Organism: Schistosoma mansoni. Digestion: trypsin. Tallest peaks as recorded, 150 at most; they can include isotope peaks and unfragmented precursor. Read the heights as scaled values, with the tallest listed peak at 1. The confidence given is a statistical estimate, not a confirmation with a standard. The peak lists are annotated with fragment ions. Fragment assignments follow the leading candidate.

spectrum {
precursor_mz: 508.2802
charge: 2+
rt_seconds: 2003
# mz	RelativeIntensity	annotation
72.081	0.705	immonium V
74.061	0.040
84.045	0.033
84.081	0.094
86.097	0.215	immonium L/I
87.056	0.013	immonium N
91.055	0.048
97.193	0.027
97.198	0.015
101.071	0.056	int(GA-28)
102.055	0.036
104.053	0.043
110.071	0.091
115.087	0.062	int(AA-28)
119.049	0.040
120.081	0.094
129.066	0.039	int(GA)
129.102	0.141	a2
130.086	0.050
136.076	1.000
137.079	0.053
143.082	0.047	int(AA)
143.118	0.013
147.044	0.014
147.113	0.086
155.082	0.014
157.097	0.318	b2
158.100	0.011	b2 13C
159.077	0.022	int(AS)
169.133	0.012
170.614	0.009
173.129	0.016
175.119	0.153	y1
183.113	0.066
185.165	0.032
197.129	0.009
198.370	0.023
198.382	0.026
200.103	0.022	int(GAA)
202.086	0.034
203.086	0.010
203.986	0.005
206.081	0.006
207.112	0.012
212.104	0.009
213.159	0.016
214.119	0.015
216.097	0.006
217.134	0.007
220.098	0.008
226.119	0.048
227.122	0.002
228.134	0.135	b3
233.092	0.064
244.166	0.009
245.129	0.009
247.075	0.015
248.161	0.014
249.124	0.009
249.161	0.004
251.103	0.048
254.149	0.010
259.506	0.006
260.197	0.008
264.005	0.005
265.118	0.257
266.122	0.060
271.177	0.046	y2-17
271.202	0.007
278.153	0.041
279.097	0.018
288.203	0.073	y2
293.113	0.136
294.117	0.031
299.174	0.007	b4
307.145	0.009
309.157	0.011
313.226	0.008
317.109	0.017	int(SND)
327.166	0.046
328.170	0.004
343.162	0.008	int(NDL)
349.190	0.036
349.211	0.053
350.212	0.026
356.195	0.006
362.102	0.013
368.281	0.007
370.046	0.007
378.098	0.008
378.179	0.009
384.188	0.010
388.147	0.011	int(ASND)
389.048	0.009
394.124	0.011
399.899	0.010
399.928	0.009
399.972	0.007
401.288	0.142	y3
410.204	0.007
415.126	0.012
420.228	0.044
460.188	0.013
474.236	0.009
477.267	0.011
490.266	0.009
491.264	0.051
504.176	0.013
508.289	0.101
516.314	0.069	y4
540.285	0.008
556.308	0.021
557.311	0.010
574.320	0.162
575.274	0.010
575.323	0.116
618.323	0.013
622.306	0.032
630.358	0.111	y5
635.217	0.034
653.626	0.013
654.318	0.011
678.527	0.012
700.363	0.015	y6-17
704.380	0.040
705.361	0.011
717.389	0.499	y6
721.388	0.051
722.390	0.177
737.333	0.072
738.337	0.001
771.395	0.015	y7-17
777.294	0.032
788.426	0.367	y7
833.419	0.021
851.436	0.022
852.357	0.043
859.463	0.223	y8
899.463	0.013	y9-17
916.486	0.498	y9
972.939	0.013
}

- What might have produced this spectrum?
  VGAASNDLLR, 99%
Further peaks fit a co-eluting peptide: YDDMAAAMK, charge 2, m/z 508.21; its peaks: y1 147.113, y2 278.153, b2 279.097, y3 349.190, b3 394.124, y4 420.228, y5 491.264, y6 622.306, y7 737.333, y8 852.357